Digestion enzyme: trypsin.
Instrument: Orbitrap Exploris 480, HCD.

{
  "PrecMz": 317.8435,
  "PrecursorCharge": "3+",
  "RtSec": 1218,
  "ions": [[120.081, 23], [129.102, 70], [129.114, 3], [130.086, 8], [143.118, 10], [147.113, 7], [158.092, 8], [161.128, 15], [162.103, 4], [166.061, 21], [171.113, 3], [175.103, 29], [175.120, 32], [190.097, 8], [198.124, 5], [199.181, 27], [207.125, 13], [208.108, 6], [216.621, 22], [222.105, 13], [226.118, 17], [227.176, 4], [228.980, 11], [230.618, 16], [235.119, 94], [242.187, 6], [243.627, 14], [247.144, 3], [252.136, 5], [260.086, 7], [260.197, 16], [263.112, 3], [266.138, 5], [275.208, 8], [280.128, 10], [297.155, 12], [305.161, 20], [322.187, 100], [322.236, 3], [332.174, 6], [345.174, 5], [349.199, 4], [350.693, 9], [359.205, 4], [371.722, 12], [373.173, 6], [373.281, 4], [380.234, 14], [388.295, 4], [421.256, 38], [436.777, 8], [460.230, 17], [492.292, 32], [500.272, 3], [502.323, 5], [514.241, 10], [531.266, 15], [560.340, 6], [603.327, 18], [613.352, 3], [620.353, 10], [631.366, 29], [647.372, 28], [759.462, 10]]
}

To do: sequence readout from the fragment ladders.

The precursor ion at m/z 317.8435 carries charge 3+, so its neutral mass is 950.509 Da.

y series, C-terminal end first, starting from the mass of water plus a proton (19.018):
y1 175.120: +156.102 = R
y2 322.187: +147.067 = F
y3 421.256: +99.069 = V
y4 492.292: +71.036 = A
y5 620.353: +128.061 = Q
MH+ exceeds the last y ion by 331.16, corresponding to an open gap

b-ion ladder, read starting at the N-terminus, from a single proton (1.007):
b2 235.119: +234.112 = a gap that may be A + Y, or F + S, or H + P (this step gives no order)
b3 332.174: +97.055 = P
b4 460.230: +128.056 = Q
b5 531.266: +71.036 = A
What remains between the final b ion and the whole peptide (MH+, less water)? 402.24 = an open gap

So far the sequence reads [234.112]PQAVFR, with masses in place of the unread parts.

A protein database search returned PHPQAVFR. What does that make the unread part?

234.112 = PH (calculated 234.112)
Peptide mass: 950.509 Da (calculated).

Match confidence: almost certain
Peak annotations: 120.081 is imm. F, 129.114 is imm. R, 143.118 is internal AV-CO, 158.092 is y1-NH3, 171.113 is internal AV, 175.120 is y1, 198.124 is internal PQ-CO, 207.125 is a2, 222.105 is b4-NH3(2+), 226.118 is internal PQ, 230.618 is b4(2+), 235.119 is b2, 247.144 is internal VF, 266.138 is b5(2+), 297.155 is internal PQA, 305.161 is y2-NH3, 322.187 is y2, 332.174 is b3, 350.693 is y6-NH3(2+), 359.205 is y6(2+), 421.256 is y3, 460.230 is b4, 492.292 is y4, 514.241 is b5-NH3, 531.266 is b5, 603.327 is y5-NH3, 620.353 is y5